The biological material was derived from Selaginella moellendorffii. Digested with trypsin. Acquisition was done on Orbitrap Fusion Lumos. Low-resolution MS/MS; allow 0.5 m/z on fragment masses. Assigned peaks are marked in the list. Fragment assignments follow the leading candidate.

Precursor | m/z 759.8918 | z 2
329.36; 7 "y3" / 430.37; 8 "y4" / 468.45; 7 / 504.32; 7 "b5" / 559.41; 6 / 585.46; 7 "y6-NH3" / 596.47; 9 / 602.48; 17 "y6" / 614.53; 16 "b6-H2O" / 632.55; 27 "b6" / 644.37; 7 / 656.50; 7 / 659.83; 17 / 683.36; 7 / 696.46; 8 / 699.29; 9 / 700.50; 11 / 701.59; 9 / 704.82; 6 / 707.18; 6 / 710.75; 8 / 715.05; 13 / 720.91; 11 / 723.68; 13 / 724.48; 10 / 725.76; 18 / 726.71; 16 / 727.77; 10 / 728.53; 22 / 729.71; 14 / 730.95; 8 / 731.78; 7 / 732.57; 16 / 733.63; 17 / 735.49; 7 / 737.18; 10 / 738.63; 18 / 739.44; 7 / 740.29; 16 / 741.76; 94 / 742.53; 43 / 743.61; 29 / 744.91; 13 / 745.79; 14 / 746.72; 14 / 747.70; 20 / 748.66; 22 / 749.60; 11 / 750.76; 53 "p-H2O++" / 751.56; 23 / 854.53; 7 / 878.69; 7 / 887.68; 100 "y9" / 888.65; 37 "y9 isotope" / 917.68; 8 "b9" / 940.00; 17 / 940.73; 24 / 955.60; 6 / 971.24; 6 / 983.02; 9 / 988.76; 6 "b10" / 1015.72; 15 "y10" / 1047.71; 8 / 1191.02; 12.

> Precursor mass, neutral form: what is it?
A neutral mass of 1517.769 Da follows from (m/z − 1.00728) × 2.

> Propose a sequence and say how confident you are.
SLTTTQPSTATTPGR (prob. 99%)

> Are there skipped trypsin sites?
Missed sites: 0.